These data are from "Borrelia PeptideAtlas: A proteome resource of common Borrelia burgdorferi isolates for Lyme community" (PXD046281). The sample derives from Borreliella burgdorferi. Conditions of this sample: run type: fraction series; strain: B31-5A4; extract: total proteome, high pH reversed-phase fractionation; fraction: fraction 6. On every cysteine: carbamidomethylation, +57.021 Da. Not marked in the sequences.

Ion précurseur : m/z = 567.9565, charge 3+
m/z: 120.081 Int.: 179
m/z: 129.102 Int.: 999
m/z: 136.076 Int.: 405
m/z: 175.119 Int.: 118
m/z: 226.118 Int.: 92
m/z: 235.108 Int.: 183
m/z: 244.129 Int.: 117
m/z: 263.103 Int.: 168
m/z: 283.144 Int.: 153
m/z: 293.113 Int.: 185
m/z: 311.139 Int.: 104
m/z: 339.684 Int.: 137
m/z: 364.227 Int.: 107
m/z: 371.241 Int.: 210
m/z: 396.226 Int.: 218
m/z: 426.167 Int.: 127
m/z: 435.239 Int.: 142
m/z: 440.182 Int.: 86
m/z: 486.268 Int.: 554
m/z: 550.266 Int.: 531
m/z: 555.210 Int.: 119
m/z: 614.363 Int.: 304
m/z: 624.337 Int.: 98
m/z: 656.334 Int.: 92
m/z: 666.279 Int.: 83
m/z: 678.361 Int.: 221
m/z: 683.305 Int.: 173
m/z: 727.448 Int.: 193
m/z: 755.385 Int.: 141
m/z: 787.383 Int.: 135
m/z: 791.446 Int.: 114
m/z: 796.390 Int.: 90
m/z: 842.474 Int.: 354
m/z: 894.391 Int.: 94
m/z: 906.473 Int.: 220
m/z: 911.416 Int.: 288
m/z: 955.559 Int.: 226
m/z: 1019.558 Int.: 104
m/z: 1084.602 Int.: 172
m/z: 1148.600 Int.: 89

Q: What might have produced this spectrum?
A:
  KDFYEIDLKDIM(ox)R, probability 99%

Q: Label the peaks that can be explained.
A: 486.268 y(4)-CH4SO; 550.266 y(4); 136.076 Imm-Y; 842.474 y(7)-CH4SO; 614.363 y(5)-CH4SO; 911.416 b(7); 955.559 y(8)-CH4SO; 678.361 y(5); 906.473 y(7); 396.226 y(6)^2; 371.241 y(3)-CH4SO; 727.448 y(6)-CH4SO; 293.113 int. YE; 235.108 int. DF-CO; 120.081 Imm-F; 683.305 b(5); 1084.602 y(9)-CH4SO; 263.103 int. DF; 283.144 int. FY-CO; 435.239 y(3); 755.385 y(12)-CH4SO^2; 339.684 y(5)^2; 787.383 y(12)^2; 426.167 int. DFY; 555.210 int. DFYE; 175.119 y(1); 244.129 b(2); 791.446 y(6); 364.227 y(6)-CH4SO^2; 311.139 int. FY; 1019.558 y(8); 624.337 y(10)-CH4SO^2; 894.391 b(7)-NH3; 656.334 y(10)^2; 226.118 b(2)-H2O; 796.390 b(6); 1148.600 y(9); 440.182 int. FYE; 666.279 b(5)-NH3

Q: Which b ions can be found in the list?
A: b2, b5, b6 and b7.

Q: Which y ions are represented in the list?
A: y1, y3, y4, y5, y6, y7, y8, y9, y10 and y12.

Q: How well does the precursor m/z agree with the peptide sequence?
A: The mass error is +1.9 ppm, as the calculated m/z is 567.9554.